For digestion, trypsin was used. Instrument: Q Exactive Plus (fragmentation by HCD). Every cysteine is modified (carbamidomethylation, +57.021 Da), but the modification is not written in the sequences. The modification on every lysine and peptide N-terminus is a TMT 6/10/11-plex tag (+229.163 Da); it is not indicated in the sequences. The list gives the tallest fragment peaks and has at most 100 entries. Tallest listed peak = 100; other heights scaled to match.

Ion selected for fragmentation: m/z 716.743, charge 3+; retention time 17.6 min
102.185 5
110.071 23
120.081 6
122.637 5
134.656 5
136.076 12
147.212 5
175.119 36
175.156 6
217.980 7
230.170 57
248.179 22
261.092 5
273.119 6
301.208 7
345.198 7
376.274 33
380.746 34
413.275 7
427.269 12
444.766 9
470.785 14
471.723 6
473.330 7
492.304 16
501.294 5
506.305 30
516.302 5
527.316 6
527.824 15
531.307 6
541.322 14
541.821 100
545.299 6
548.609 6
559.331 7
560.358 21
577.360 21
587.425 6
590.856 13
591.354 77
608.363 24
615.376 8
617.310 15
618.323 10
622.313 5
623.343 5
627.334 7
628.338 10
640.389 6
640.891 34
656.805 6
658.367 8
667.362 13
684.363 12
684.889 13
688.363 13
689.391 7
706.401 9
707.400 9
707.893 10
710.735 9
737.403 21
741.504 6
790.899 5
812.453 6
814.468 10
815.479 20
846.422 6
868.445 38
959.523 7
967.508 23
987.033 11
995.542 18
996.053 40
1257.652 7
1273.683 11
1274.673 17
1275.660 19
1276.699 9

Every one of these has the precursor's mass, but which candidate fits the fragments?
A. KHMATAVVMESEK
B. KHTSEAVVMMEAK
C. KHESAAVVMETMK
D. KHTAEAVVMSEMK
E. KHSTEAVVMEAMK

The peptide is KHESAAVVMETMK (C).

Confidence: 99%
Ion assignments:
- 110.071: imm(H)
- 230.170: cleaved tag
- 376.274: y1
- 427.269: b3++
- 470.785: b4++
- 506.305: b5++
- 541.821: b6++
- 587.425: b1
- 591.354: b7++
- 608.363: y3
- 640.891: b8++
- 706.401: b9++
- 710.735: precursor-H2O+++
- 737.403: y4
- 812.453: b11-H2O++
- 868.445: y5
- 967.508: y6